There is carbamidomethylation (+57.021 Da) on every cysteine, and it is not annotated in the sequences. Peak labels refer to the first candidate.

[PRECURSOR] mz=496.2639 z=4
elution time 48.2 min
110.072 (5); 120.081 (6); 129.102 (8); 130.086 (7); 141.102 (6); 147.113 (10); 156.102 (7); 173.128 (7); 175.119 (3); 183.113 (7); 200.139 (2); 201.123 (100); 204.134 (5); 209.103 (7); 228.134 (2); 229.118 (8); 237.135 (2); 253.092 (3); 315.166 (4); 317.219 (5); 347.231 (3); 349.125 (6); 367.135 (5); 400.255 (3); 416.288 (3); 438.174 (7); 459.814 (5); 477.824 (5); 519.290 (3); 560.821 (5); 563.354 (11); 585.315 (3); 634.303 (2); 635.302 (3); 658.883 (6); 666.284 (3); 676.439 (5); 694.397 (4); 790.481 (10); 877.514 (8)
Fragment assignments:
a2: 201.123
y1: 147.113
y1-H2O: 129.102
b2: 229.118
y1-NH3: 130.086
internal NDHA: 438.174
internal HA: 209.103
y11++: 658.883
immonium F: 120.081
internal NDH: 367.135
immonium H: 110.072
y9++: 560.821
a3: 315.166
y12++: 694.397
b6: 666.284
y15+++: 585.315
y3: 347.231
internal DH: 253.092
internal IN-CO: 200.139
internal IN: 228.134
Match: DINDHAPVFLDREISLK, 0.90
Formula: C88H140N24O28; Matched intensity: 65%; Bonds covered: 6 of 16; Organism: Homo sapiens; Observed mass: 1981.026 Da

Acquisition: Organism: Homo sapiens. Cleaved with trypsin. How were the ions fragmented? By HCD.